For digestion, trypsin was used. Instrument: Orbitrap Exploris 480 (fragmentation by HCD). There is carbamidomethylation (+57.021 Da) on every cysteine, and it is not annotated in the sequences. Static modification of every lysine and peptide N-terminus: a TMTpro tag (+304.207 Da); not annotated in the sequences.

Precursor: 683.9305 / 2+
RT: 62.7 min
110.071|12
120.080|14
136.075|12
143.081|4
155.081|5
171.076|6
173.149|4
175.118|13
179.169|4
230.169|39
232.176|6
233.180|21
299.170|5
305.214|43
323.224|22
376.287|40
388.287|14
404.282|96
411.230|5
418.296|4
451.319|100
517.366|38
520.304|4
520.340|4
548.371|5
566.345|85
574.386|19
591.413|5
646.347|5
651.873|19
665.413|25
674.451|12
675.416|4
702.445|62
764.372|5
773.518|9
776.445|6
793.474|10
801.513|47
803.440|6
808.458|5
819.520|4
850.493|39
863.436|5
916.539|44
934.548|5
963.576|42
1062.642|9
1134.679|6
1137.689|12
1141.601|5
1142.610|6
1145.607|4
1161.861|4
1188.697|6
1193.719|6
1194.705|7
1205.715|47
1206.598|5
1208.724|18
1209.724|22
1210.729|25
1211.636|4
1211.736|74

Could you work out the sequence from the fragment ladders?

The precursor appears at m/z 683.9305 with charge 2+; its neutral mass is 1365.846 Da.

We read the y series from the C-terminus, starting from water plus a proton (19.018):
y1 451.319: +432.301 = K(+304.21)
y2 566.345: +115.026 = perhaps D
y3 665.413: +99.068 = V
y4 793.474: +128.061 = Q
y5 850.493: +57.019 = G
y6 963.576: +113.083 = L/I
How far from the last y ion to MH+? 403.28 = V with the terminal +304.21

Beginning at a proton (1.007), read the b ions from the N-terminus:
b1 404.282: +403.275 = V with the terminal +304.21
b2 517.366: +113.084 = L/I
b3 574.386: +57.020 = G
b4 702.445: +128.059 = Q
b5 801.513: +99.068 = V
b6 916.539: +115.026 = perhaps D
Taking water and the last b ion from MH+ leaves 432.30 = K(+304.21)

Partial sequence: VLGQV(115.026 Da)K. L stands for leucine or isoleucine, which have the same mass.

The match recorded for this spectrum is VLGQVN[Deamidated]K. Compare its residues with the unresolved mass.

115.026 = N[Deamidated] (calculated 115.027)
Calculated mass 1365.848 Da; observed 1365.846 Da.

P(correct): 0.99
What each peak is:
299.170,int LGQ
305.214,tag ion
376.287,a_1
404.282,b_1
451.319,y_1
517.366,b_2
566.345,y_2
574.386,b_3
665.413,y_3
674.451,a_4
675.416,precursor-NH3²⁺
702.445,b_4
773.518,a_5
776.445,y_4-NH3
793.474,y_4
801.513,b_5
850.493,y_5
916.539,b_6
963.576,y_6